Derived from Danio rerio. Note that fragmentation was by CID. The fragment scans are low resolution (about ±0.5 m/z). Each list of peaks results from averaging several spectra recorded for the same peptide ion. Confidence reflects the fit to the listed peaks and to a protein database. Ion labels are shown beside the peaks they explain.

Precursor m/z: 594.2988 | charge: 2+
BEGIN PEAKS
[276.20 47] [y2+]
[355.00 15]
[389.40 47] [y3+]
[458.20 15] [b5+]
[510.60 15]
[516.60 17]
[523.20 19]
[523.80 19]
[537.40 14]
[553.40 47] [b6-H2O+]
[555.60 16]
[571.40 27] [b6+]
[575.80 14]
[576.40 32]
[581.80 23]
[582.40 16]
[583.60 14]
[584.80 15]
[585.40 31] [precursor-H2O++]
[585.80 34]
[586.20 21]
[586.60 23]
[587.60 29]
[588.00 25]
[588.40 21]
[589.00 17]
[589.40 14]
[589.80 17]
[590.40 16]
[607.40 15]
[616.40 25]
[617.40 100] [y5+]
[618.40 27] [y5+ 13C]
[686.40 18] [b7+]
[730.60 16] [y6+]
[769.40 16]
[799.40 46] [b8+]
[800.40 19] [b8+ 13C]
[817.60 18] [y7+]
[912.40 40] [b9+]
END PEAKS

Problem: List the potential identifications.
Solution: Q(pyro)SGDSIDIITR
Estimated probability: 0.98

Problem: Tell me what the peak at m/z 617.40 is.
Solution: mz=617.40; ion=y5+; description=the last 5 residues (DIITR), charge 1+

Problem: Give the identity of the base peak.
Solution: The peak at m/z 617.40 comes from y5+, that is, the last 5 residues (DIITR), charge 1+.

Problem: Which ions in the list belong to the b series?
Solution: b5, b6, b7, b8 and b9.